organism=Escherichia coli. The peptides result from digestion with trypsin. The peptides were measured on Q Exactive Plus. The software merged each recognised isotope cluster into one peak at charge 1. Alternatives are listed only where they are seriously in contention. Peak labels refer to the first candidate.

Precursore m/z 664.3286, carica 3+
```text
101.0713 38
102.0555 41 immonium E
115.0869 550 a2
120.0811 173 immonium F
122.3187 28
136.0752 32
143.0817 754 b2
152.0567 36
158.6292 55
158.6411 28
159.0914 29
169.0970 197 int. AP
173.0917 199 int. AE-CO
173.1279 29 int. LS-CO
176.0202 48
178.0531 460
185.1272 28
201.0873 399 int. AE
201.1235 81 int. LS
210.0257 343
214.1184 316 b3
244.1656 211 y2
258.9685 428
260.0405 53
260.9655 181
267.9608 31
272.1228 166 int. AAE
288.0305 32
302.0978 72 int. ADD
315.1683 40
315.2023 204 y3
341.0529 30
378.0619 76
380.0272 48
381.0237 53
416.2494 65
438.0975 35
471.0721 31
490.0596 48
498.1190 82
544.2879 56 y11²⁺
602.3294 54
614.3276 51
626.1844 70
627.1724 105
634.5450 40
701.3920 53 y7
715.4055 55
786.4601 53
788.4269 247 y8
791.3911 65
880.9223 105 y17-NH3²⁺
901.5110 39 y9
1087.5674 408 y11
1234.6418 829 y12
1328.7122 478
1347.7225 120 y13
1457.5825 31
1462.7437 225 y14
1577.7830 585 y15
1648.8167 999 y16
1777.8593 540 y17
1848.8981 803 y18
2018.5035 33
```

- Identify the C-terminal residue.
  Residue: lysine (K).

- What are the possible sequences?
  AAAEADDIFGELSSGKNAPK (0.99)

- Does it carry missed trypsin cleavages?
  Missed after K16; count 1.

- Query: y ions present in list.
  y2, y3, y7, y8, y9, y11, y12, y13, y14, y15, y16, y17 and y18.

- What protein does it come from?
  Tol-Pal system protein TolA (tolA, P19934), residues 290 to 309.

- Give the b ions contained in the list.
  b2 and b3.